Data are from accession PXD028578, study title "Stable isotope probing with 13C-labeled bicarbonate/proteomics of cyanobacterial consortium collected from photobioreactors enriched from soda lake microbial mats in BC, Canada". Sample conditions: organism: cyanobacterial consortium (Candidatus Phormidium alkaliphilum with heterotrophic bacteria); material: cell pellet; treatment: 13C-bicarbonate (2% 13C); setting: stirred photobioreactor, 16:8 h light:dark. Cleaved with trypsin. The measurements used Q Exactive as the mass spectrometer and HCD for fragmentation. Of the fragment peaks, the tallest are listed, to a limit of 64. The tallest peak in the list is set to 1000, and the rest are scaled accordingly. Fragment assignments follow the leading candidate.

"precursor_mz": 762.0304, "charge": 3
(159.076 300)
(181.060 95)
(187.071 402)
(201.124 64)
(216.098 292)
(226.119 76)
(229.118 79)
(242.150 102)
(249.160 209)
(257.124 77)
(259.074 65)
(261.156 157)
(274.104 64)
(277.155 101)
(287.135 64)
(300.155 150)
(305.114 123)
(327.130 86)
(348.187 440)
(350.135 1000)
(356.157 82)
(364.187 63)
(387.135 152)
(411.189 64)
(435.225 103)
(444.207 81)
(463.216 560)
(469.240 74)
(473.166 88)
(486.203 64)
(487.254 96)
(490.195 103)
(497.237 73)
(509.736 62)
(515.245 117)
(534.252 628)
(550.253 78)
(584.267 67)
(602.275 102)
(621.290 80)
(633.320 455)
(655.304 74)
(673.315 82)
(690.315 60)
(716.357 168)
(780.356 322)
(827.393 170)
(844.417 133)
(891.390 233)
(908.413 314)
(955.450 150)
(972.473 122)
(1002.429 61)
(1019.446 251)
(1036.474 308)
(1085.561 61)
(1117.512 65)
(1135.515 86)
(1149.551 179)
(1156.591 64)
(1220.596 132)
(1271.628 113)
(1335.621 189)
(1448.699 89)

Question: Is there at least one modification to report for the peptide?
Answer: Yes, specifically oxidation on M15.

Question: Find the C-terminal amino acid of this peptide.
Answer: The residue is lysine (K).

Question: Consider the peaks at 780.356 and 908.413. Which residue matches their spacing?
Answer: Here the gap is 128.057, a match for glutamine (Q) with its residue mass of 128.059.

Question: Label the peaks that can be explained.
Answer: 261.156 -> y2, 348.187 -> y3, 534.252 -> y5, 633.320 -> y6, 780.356 -> y7, 908.413 -> y8, 1036.474 -> y9, 1149.551 -> y10, 1220.596 -> y11, 1335.621 -> y12, 1448.699 -> y13, 187.071 -> b2, 350.135 -> b3, 463.216 -> b4, 550.253 -> b5, 621.290 -> b6, 716.357 -> y7-CH4SO, 844.417 -> y8-CH4SO, 891.390 -> y8-NH3, 972.473 -> y9-CH4SO, 1019.446 -> y9-NH3, 509.736 -> y9-H2O++, 1085.561 -> y10-CH4SO, 1156.591 -> y11-CH4SO, 1271.628 -> y12-CH4SO, 690.315 -> b7-H2O, 1117.512 -> b11-H2O, 159.076 -> a2, 435.225 -> a4, 201.124 -> int. LS, 216.098 -> int. SQ, 229.118 -> int. LD, 242.150 -> int. QL, 249.160 -> int. YL-CO, 257.124 -> int. QQ, 274.104 -> int. ADS, 277.155 -> int. YL, 287.135 -> int. ASQ, 300.155 -> int. LDA, 364.187 -> int. YLS, 444.207 -> int. SQLD

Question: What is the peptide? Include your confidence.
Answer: GEYLSASQLDALQQM[+15.9949]VADSNK
Chance of being right: 0.99

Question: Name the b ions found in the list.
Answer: b2, b3, b4, b5 and b6.

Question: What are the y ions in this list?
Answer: y2, y3, y5, y6, y7, y8, y9, y10, y11, y12 and y13.

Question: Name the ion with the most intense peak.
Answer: m/z 350.135 represents b3, namely the first 3 residues (GEY), charge 1+.